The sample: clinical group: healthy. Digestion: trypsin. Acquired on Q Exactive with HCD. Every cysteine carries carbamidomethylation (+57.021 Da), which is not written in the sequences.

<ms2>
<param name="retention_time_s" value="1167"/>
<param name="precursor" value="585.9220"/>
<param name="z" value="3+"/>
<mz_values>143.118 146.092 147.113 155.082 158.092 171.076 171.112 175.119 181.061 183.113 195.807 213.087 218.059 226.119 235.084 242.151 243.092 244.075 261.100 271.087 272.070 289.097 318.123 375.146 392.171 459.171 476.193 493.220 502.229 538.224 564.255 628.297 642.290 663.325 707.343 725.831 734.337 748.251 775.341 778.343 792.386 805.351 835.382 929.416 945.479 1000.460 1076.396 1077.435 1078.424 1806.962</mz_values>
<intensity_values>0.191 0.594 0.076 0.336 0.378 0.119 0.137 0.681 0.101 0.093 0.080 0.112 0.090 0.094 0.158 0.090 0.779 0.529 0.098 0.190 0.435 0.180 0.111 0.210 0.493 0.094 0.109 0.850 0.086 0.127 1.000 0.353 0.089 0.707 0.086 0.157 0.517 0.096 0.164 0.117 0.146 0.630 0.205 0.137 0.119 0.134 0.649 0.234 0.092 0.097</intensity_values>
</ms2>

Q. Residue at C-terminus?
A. The residue is arginine (R).

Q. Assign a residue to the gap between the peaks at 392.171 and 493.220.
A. A gap of 101.049 fits threonine (T), residue mass 101.048.

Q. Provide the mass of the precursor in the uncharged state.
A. 1754.744 Da, obtained as 3 × (m/z − 1.00728).

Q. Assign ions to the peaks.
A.
| m/z | ion |
|---|---|
| 564.255 | y5 |
| 493.220 | y4 |
| 663.325 | y6 |
| 175.119 | y1 |
| 805.351 | y14-H2O++ |
| 734.337 | y13++ |
| 392.171 | y3 |
| 272.070 | b2-NH3 |
| 158.092 | y1-NH3 |
| 628.297 | y11++ |
| 375.146 | y3-NH3 |
| 835.382 | y8 |
| 143.118 | internal VA-CO |
| 271.087 | b2-H2O |
| 289.097 | b2 |
| 725.831 | y13-NH3++ |
| 171.112 | internal VA |
| 213.087 | internal PD |
| 318.123 | y2-NH3 |
| 476.193 | y4-NH3 |
| 261.100 | a2 |
| 218.059 | internal GC |

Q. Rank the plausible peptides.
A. QCPDRTYGDVATGCR - confident, 99%

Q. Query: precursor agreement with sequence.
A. -1.3 ppm, based on a calculated m/z of 585.9228.

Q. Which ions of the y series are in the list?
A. y1, y3, y4, y5, y6, y8, y11 and y13.